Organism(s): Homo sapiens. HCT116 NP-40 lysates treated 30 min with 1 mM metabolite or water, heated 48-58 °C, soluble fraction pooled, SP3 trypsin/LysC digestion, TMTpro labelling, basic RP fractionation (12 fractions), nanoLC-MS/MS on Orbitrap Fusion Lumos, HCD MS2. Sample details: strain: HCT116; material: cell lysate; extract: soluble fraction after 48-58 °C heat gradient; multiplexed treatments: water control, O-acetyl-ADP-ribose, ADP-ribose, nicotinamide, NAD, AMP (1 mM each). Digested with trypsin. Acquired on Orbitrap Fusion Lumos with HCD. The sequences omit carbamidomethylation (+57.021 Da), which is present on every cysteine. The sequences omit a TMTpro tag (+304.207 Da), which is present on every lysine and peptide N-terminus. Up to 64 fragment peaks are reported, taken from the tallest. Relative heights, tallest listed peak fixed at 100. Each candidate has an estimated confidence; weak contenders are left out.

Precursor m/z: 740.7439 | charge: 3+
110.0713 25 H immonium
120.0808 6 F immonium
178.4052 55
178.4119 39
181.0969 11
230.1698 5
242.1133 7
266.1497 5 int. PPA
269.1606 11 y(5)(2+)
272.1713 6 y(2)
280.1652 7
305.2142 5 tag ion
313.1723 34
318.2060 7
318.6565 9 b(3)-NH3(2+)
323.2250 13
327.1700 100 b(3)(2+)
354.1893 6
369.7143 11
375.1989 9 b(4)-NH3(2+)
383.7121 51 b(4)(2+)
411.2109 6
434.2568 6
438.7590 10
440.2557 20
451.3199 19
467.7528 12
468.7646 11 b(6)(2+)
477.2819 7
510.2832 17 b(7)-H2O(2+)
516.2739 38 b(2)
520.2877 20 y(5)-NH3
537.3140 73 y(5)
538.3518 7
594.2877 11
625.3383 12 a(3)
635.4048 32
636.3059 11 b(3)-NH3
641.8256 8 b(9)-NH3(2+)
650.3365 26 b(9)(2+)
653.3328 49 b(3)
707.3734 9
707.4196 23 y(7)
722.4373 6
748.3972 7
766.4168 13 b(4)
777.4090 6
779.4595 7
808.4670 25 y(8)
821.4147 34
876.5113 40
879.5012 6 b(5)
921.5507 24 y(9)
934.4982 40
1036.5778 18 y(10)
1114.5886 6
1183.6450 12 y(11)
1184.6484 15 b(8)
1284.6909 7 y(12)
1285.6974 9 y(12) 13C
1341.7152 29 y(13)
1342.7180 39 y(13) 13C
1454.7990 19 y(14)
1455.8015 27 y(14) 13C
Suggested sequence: D[Dehydrated]NHLLGTFDLTGIPPAPR
Est. probability: 0.90
Other candidates: nothing close
Modifications: dehydration on D1
Molecular formula: C95[13C]7H159N25[15N]2O28
Calculated mass: 2219.2023 Da
Precursor mass error: +3.4 ppm
Cleavages seen: 12 of 17
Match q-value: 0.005
Protein: Endoplasmic reticulum chaperone BiP (HSPA5, P11021)
Location: 475-492
Protein's organism: Homo sapiens
Residues whose order the peaks leave open: D1-N2, G12-I13, P14-A16, P17-R18